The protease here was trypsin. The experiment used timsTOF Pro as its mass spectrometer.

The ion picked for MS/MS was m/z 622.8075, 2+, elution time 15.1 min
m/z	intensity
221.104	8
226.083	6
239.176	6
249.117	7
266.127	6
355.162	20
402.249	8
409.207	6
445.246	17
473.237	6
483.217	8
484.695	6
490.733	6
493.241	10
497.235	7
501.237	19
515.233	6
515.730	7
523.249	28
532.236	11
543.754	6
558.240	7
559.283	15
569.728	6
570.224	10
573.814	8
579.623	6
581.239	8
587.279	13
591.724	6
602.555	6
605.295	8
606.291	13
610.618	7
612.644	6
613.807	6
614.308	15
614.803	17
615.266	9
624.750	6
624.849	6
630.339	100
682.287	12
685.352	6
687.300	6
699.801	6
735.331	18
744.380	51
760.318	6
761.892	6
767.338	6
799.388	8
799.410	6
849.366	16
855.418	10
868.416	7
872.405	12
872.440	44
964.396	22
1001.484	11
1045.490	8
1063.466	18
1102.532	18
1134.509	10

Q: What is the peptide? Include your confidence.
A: AATEQNPMVQR
Confidence in the match: firm, 99%
Alternative assignments: none found

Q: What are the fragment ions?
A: 355.16 [b4-H2O], 402.25 [y3], 473.24 [a5], 483.22 [b5-H2O], 501.24 [b5], 587.28 [a6], 613.81 [parent-H2O^2], 615.27 [b6], 630.34 [y5], 744.38 [y6], 855.42 [y7-NH3], 872.44 [y7], 1001.48 [y8], 1102.53 [y9]

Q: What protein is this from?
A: Uncharacterized protein (EDS130_LOCUS43137, A0A815U0H0, Adineta ricciae), residues 14 to 24 (other genes whose proteins hold it: 2).